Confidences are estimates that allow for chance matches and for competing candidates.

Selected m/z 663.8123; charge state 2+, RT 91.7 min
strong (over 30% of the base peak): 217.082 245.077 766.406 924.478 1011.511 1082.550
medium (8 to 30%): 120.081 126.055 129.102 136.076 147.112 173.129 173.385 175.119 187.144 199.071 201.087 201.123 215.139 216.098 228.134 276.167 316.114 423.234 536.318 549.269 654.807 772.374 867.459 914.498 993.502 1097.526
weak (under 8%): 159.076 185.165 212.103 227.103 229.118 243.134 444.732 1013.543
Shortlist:
#1 N[Deamidated]EASGTTELFTR [0.95]
Modified residues: deamidation on N1
Calculated monoisotopic mass: 1325.6099 Da
Intensity explained: 70%
Bond coverage: 9 of 11
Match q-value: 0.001
Measured neutral mass: 1325.610 Da
Order not shown by the fragments: N1-E2, T7-E8
Assignments: 120.081 = immonium F, 159.076 = internal AS, 175.119 = y1, 201.087 = internal EA, 215.139 = internal EL-28, 216.098 = internal ASG, 217.082 = a2, 243.134 = internal EL, 245.077 = b2, 276.167 = y2, 316.114 = b3, 423.234 = y3, 536.318 = y4, 654.807 = parent-18(2+), 766.406 = y6, 867.459 = y7, 924.478 = y8, 993.502 = y9-18, 1011.511 = y9, 1082.550 = y10

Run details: The sample: organism: human gut microbiota; material: fecal microbes (stool). Cleavage enzyme: trypsin. Run on Orbitrap Fusion, fragmented with HCD.